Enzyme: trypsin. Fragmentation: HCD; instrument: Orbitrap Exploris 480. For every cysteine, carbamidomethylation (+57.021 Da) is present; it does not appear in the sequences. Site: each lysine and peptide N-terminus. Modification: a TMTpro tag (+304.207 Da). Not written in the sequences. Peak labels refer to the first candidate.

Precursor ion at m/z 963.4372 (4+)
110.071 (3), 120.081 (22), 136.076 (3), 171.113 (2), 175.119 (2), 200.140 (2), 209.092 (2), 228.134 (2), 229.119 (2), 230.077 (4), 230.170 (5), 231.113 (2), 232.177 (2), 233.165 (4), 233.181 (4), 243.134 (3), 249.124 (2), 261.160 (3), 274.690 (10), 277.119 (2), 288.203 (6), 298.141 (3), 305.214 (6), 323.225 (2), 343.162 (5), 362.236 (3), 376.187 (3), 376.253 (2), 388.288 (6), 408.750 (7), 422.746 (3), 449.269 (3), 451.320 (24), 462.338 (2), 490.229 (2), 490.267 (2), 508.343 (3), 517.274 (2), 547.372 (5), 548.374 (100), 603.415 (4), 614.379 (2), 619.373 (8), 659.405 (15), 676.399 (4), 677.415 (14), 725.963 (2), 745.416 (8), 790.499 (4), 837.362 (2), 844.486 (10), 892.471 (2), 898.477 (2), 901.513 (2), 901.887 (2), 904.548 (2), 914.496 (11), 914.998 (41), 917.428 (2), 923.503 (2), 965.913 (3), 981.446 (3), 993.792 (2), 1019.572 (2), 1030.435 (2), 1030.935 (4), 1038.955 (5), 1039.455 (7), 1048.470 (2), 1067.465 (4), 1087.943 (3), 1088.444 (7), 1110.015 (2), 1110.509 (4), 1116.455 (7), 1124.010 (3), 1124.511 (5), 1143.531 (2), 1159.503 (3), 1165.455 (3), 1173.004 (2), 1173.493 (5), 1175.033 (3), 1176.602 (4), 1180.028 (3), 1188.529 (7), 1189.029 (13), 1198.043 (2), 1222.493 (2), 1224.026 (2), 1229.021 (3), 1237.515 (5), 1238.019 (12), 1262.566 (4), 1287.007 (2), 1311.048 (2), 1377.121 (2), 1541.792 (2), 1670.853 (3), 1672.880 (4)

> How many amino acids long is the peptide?
28 residues in total.

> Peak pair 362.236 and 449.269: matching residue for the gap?
The peaks are 87.033 apart, matching serine (S) with residue mass 87.032.

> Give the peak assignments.
y2+ (548.374), y1+ (451.320), immonium F (120.081), y3-H2O+ (659.405), y3+ (677.415), b20-H3PO4++ 13C (1238.019), y2++ (274.690), b7-H3PO4+ (844.486), b4+ (619.373), b6-H3PO4+ (745.416), b18-H3PO4++ (1116.455), b17-H3PO4++ 13C (1088.444), tag ion (305.214), b20-H3PO4++ (1237.515), int(LDN) (343.162), int(FL-CO) (233.165), y4+ (790.499), b16-H3PO4++ 13C (1030.935), int(DN) (230.077), b5+ (676.399), b17-H3PO4++ (1087.943), b1+ (362.236), b2+ (449.269), int(LE) (243.134), int(FLD) (376.187), int(FL) (261.160), b15-H3PO4++ (965.913), b18++ (1165.455), y6+ (1019.572), b13-H3PO4++ (837.362), int(EF-CO) (249.124), int(NL) (228.134), b16-H3PO4++ (1030.435), int(EF) (277.119), int(NL-CO) (200.140), y5+ (904.548), b19-H3PO4++ (1173.004), b8-H3PO4+ (901.513), int(LD) (229.119), int(FLDN) (490.229), int(VA) (171.113), b21-H3PO4++ (1311.048)

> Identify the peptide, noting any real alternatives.
GSVAGS[+79.9663]VGCCS[+79.9663]ERQEEDGLEFLDNLEPK
Probability: 0.99

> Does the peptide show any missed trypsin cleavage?
Cleavage did not occur after R13; the total is 1.